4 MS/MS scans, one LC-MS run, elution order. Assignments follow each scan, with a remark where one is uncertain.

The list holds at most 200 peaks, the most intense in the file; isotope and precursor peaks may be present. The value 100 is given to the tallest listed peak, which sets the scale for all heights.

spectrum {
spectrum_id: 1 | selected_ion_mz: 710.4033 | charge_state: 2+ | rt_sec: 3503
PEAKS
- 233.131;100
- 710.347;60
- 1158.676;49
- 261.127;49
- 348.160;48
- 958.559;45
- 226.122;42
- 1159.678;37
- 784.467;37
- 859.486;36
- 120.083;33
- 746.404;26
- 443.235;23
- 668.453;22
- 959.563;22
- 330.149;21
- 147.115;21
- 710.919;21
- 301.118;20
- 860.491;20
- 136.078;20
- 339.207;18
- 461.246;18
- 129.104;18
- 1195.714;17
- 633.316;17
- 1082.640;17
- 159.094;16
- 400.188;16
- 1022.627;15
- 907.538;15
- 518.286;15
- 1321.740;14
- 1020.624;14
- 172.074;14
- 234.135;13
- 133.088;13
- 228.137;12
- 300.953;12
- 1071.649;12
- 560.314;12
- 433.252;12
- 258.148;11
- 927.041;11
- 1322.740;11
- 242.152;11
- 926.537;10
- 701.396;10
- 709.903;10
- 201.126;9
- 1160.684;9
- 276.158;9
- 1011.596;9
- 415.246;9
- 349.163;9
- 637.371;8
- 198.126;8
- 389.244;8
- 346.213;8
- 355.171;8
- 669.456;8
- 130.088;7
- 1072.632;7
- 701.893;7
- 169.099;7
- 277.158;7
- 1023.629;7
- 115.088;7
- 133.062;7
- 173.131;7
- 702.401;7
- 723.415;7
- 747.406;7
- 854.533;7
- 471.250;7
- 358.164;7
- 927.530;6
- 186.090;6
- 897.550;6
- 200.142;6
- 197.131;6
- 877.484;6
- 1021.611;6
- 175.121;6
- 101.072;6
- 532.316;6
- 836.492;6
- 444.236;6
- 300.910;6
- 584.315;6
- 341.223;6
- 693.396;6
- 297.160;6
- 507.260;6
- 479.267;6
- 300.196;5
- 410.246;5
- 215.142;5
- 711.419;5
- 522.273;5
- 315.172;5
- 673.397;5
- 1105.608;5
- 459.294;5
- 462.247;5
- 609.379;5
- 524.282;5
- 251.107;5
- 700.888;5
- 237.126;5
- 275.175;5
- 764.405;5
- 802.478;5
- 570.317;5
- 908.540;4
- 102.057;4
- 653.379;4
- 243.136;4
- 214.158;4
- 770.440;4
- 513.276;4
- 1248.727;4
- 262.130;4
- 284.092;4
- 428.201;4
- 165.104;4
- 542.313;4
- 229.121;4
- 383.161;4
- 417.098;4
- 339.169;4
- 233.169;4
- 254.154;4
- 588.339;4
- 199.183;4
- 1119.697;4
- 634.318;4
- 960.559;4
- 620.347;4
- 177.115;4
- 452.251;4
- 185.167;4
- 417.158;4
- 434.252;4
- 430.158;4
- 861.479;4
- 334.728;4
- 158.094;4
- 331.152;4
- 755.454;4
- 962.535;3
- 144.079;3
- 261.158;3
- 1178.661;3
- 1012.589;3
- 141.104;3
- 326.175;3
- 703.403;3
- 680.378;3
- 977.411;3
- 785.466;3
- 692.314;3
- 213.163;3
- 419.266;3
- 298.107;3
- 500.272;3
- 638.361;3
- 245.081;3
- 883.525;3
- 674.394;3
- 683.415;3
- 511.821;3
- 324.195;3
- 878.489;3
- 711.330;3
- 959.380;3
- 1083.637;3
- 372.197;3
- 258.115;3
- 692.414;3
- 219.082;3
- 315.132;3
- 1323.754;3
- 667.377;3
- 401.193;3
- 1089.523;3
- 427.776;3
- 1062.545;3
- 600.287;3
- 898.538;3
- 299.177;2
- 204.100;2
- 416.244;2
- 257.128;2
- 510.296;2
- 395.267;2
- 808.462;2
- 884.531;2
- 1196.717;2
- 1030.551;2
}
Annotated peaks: 147.12 is y1 +K | 723.42 is y6 | 836.49 is y7 +L | 907.54 is y8 +A | 1020.62 is y9 +I | 1119.70 is y10 +V | 1248.73 is y11 +E | 172.07 is b1 +(+43.01)-Q | 301.12 is b2 +E | 400.19 is b3 +V | 513.28 is b4 +I | 584.32 is b5 +A | 129.10 is y1-H2O | 130.09 is y1-NH3 | 284.09 is b2-NH3 | 383.16 is b3-NH3 | 680.38 is b6-NH3 | 144.08 is a1 | 372.20 is a3 | 701.40 is parent-H2O++ | 101.07 is immonium Q | 102.06 is immonium E | 120.08 is immonium F | 401.19 is b3 isotope | 701.89 is parent-H2O++ isotope | 702.40 is parent-H2O++ 2nd isotope | 908.54 is y8 isotope
Sequences that fit:
1) (+43.01)-QEVIALAETFKK (tentative, 40%)
2) other (tentative, 60%)
Measured neutral mass: 1418.792 Da

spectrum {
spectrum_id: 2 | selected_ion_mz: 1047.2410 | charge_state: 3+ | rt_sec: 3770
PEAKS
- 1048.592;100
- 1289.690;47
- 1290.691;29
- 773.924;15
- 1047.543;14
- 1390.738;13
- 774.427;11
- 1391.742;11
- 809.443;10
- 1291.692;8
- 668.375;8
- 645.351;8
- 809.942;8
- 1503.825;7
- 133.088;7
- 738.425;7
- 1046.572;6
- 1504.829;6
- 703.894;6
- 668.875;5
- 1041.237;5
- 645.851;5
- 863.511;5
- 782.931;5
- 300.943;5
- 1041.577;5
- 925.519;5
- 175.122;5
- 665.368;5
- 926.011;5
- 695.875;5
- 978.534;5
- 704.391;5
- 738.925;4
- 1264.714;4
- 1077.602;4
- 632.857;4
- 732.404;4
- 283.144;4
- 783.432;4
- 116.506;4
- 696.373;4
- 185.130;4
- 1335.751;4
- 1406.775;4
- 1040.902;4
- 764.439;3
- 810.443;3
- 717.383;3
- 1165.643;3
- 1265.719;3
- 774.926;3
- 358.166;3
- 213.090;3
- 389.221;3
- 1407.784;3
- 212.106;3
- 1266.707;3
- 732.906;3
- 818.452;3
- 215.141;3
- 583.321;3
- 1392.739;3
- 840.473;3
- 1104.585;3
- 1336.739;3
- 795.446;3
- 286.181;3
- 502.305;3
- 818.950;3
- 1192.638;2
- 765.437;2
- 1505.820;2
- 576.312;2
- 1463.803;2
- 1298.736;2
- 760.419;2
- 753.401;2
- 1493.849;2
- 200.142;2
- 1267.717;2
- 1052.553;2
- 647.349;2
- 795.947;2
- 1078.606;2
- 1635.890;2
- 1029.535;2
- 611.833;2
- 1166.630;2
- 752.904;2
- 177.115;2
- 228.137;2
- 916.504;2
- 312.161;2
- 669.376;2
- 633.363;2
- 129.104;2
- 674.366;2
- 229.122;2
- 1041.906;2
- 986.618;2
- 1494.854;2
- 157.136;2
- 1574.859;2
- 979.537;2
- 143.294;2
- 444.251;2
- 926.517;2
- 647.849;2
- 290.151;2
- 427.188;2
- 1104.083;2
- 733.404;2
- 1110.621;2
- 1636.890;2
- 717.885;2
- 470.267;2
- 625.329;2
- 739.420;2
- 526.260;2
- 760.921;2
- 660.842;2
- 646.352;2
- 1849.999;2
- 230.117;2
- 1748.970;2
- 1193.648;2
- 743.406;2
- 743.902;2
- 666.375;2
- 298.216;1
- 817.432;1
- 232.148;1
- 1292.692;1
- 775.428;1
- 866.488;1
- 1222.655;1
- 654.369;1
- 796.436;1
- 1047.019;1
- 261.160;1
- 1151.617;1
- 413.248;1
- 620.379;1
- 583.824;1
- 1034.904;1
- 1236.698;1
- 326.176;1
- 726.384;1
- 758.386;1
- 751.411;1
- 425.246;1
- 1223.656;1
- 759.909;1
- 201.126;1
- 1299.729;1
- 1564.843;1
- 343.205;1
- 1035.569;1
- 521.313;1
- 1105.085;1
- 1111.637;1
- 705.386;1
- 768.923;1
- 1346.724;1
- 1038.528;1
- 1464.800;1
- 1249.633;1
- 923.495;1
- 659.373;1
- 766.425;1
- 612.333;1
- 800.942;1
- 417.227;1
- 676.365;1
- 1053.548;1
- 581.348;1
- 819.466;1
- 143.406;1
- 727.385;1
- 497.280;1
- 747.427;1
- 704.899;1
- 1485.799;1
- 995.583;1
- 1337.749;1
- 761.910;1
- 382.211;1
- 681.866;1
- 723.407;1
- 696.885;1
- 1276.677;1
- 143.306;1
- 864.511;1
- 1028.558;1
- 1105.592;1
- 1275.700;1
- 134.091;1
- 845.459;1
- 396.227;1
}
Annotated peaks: 175.12 is y1 +R | 290.15 is y2 +D | 389.22 is y3 +V | 502.31 is y4 +I | 665.37 is y5 +Y | 764.44 is y6 +V | 863.51 is y7 +V | 978.53 is y8 +D | 1077.60 is y9 +V | 1192.64 is y10 +D | 1289.69 is y11 +P | 645.35 is y11++ | 1390.74 is y12 +T | 695.88 is y12++ | 1503.83 is y13 +L | 1574.86 is y14 +A | 185.13 is b2 +LA | 298.22 is b3 +L | 413.25 is b4 +D | 470.27 is b5 +G | 840.47 is b8 +DVR | 1052.55 is b10 +PD | 1165.64 is b11 +I | 583.32 is b11++ | 1264.71 is b12 +V | 632.86 is b12++ | 1335.75 is b13 +A | 668.38 is b13++ | 1406.78 is b14 +A | 703.89 is b14++ | 1463.80 is b15 +G | 732.40 is b15++ | 1564.84 is b16 +T | 782.93 is b16++ | 1635.89 is b17 +A | 818.45 is b17++ | 1748.97 is b18 +L | 925.52 is b19++ +T | 1485.80 is y13-H2O | 743.41 is y13-H2O++ | 1035.57 is y20-NH3++ | 659.37 is b13-H2O++ | 723.41 is b15-H2O++ | 773.92 is b16-H2O++ | 809.44 is b17-H2O++ | 866.49 is b18-NH3++ | 916.50 is b19-H2O++ | 157.14 is a2 | 1040.90 is parent-H2O+++ | 201.13 is internal-LD-CO | 212.11 is internal-AGT-H2O | 213.09 is internal-PD | 215.14 is internal-LT | 229.12 is internal-LD | 230.12 is internal-AGT | 286.18 is internal-TAL | 312.16 is internal-PDV | 326.18 is internal-PDI | 425.25 is internal-PDIV | 427.19 is internal-PDVD | 526.26 is internal-PDVDV | 625.33 is internal-PDVDVV | 583.82 is b11++ isotope | 633.36 is b12++ isotope | 645.85 is y11++ isotope | 646.35 is y11++ 2nd isotope | 666.38 is y5 isotope | 668.88 is b13++ isotope | 669.38 is b13++ 2nd isotope | 696.37 is y12++ isotope | 704.39 is b14++ isotope | 732.91 is b15++ isotope | 733.40 is b15++ 2nd isotope | 743.90 is y13-H2O++ isotope | 765.44 is y6 isotope | 774.43 is b16-H2O++ isotope | 774.93 is b16-H2O++ 2nd isotope | 775.43 is b16-H2O++ 3rd isotope | 783.43 is b16++ isotope | 809.94 is b17-H2O++ isotope | 810.44 is b17-H2O++ 2nd isotope | 818.95 is b17++ isotope | 864.51 is y7 isotope | 979.54 is y8 isotope | 1041.24 is parent-H2O+++ isotope | 1041.58 is parent-H2O+++ 2nd isotope | 1041.91 is parent-H2O+++ 3rd isotope | 1053.55 is b10 isotope | 1078.61 is y9 isotope | 1193.65 is y10 isotope | 1265.72 is b12 isotope | 1290.69 is y11 isotope | 1291.69 is y11 2nd isotope | 1292.69 is y11 3rd isotope | 1391.74 is y12 isotope | 1392.74 is y12 2nd isotope | 1407.78 is b14 isotope | 1464.80 is b15 isotope | 1504.83 is y13 isotope | 1505.82 is y13 2nd isotope | 1636.89 is b17 isotope
Sequences that fit:
1) LALDGDVRPDIVAAGTALTPDVDVVYIVDR with an M+1 precursor (firm, 99%)
Calculated monoisotopic mass: 3137.6608 Da; Share of listed intensity explained: 59%; Measured neutral mass: 3138.701 Da (M+1 peak)

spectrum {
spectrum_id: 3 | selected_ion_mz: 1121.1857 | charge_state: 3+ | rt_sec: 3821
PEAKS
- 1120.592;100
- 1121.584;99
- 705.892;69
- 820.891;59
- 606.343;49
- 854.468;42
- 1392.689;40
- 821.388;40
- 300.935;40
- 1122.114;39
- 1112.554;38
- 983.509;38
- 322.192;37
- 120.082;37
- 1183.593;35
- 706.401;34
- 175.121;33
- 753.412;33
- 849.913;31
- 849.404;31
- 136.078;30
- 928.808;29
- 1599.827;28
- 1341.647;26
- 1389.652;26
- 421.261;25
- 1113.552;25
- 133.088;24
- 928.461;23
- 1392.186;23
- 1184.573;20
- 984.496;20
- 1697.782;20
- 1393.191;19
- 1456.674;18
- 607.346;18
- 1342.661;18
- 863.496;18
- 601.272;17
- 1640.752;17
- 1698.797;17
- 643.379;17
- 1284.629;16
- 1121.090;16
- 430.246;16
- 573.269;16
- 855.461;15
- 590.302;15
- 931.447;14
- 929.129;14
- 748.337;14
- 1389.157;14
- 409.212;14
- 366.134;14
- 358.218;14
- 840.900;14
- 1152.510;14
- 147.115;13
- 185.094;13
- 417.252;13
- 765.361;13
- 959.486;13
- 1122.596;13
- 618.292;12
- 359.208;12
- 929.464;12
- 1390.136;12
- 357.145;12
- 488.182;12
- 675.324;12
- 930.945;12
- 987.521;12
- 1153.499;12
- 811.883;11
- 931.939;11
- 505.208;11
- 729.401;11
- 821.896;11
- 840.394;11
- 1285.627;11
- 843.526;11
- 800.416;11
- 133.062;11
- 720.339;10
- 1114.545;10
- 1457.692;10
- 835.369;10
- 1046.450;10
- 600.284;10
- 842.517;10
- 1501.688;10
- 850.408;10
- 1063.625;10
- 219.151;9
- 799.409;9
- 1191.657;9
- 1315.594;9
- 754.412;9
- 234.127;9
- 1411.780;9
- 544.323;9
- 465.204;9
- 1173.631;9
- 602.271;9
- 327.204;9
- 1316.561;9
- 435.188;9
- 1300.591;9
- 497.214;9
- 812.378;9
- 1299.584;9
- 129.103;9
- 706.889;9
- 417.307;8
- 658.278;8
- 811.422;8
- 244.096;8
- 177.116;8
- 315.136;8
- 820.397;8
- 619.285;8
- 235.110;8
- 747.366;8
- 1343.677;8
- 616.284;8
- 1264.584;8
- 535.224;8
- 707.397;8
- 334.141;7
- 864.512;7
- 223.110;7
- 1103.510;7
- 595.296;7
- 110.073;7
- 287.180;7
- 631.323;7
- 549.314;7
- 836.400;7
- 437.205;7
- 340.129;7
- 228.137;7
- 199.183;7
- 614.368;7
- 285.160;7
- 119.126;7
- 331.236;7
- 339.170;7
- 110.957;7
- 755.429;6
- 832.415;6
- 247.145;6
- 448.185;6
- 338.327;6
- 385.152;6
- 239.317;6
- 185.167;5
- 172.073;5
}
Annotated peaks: 175.12 is y1 +R | 322.19 is y2 +F | 421.26 is y3 +V | 549.31 is y4 +Q | 606.34 is y5 +G | 753.41 is y6 +F | 854.47 is y7 +T | 983.51 is y8 +E | 1112.55 is y9 +E | 1183.59 is y10 +A | 1284.63 is y11 +T | 1341.65 is y12 +G | 1456.67 is y13 +N(+0.98) | 1640.75 is y15 +PS | 820.89 is y15++ | 1697.78 is y16 +G | 849.40 is y16++ | 930.95 is y17++ +Y | 334.14 is b3 +AFD | 448.19 is b4 +N | 505.21 is b5 +G | 618.29 is b6 +I | 765.36 is b7 +F | 1299.58 is b12 | 720.34 is y13-NH3++ | 811.88 is y15-H2O++ | 840.39 is y16-H2O++ | 840.90 is y16-NH3++ | 488.18 is b5-NH3 | 600.28 is b6-H2O | 601.27 is b6-NH3 | 747.37 is b7-H2O | 748.34 is b7-NH3 | 835.37 is b8-NH3 | 590.30 is a6 | 172.07 is internal-NG | 185.09 is internal-PS | 219.15 is internal-VF-CO | 228.14 is internal-QV | 235.11 is internal-FS | 247.15 is internal-VF | 285.16 is internal-NGI | 357.15 is internal-GPSN(+0.98) | 120.08 is immonium F | 136.08 is immonium Y | 602.27 is b6-NH3 isotope | 607.35 is y5 isotope | 754.41 is y6 isotope | 812.38 is y15-H2O++ isotope | 821.39 is y15++ isotope | 821.90 is y15++ 2nd isotope | 849.91 is y16++ isotope | 850.41 is y16++ 2nd isotope | 931.45 is y17++ isotope | 1113.55 is y9 isotope | 1285.63 is y11 isotope | 1300.59 is b12 isotope | 1342.66 is y12 isotope | 1698.80 is y16 isotope
Sequences that fit:
1) AFDNGIFSFDNASNYGPSN(+0.98)GTAEETFGQVFR with an M+1 precursor (good, 85%)
2) other (speculative, 15%)
Calculated monoisotopic mass: 3359.4643 Da; Share of listed intensity explained: 43%; Measured neutral mass: 3360.535 Da (M+1 peak)

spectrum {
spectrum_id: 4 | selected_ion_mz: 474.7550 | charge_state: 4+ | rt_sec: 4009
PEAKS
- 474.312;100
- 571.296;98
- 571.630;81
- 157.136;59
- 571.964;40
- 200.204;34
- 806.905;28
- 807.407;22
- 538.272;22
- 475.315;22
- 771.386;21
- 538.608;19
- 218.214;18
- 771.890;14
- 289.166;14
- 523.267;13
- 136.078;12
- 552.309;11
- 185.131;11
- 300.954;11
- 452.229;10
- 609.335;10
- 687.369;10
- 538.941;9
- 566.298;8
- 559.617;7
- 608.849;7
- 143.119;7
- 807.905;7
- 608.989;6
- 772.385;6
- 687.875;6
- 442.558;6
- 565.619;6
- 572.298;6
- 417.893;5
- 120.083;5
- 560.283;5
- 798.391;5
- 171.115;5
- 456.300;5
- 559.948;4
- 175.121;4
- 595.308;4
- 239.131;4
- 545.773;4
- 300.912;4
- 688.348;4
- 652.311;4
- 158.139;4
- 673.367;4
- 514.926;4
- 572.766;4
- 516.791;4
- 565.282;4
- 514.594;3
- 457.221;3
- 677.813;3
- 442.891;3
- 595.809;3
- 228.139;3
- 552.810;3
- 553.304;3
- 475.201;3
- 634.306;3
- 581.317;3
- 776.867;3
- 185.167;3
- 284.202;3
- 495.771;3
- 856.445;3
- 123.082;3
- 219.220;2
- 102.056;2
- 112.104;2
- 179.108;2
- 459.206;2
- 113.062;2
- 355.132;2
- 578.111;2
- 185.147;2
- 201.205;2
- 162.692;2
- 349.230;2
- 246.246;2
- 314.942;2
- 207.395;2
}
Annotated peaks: 175.12 is y1 +R | 289.17 is y3 +GG | 452.23 is y4 +Y | 523.27 is y5 +A | 572.77 is y10++ | 771.39 is y14++ | 806.91 is y15++ +A | 856.45 is y16++ +V | 185.13 is b2 +AI | 284.20 is b3 +V | 677.81 is y12-NH3++ | 798.39 is y15-NH3++ | 157.14 is a2 | 228.14 is internal-VAG | 136.08 is immonium Y | 158.14 is a2 isotope | 771.89 is y14++ isotope | 807.41 is y15++ isotope | 807.91 is y15++ 2nd isotope
Sequences that fit:
1) AIVAGLNLPMLIEAYGGR, carrying a calcium ion in place of two protons (+37.947 Da) at an undetermined site (tentative, 40%)
2) other (tentative, 60%)
Measured neutral mass: 1894.991 Da

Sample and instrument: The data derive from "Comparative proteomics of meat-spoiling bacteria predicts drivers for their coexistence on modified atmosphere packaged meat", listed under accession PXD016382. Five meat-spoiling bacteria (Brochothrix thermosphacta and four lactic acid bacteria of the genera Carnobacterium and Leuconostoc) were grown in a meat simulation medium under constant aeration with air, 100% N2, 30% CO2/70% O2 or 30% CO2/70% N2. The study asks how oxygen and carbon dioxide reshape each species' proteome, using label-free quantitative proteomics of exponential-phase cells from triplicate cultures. Experimental condition: material: bacterial cells; medium: meat simulation medium; time: exponential growth phase. The proteins had been digested by trypsin. For these measurements the instrument was Q Exactive HF-X and fragmentation was done by HCD.